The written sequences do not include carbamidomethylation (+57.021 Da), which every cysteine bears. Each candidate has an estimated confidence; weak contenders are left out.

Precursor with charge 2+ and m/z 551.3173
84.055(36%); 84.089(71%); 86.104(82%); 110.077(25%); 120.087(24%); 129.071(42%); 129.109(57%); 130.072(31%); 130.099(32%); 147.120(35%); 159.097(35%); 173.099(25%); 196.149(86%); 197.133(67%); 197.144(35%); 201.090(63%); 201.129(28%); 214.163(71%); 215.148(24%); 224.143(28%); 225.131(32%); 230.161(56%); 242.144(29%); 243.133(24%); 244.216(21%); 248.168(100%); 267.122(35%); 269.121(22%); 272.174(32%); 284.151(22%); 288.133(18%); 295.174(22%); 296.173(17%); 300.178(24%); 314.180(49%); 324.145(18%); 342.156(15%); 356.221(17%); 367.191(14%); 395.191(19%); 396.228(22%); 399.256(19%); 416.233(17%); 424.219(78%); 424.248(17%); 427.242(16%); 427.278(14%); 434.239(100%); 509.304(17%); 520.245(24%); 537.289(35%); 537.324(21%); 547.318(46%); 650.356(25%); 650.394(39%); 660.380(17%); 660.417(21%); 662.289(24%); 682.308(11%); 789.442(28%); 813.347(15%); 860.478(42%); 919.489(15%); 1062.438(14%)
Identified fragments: 214.163 is a2 | 224.143 is b2-H2O | 225.131 is b2-NH3 | 242.144 is b2 | 248.168 is y2 | 295.174 is b3-H2O | 416.233 is y3-H2O | 424.219 is b4-H2O | 434.239 is y3 | 537.289 is b5-H2O | 547.318 is y4 | 650.394 is b6-H2O | 660.417 is y5 | 789.442 is y6 | 860.478 is y7
ID: QIAEILWTK
Assignment confidence: 99%
Mods: none | Theoretical neutral mass: 1100.6230 Da | Precursor error: -2.7 ppm | Bond coverage: 6 of 8 | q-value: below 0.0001 | Source protein: VirB11 protein (virB11, A0A377IPD8) | Protein's organism: Helicobacter pylori | Stretches of unproven order: Q1-I2, T8-K9

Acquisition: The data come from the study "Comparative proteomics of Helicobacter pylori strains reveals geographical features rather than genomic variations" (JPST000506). The digestion used trypsin.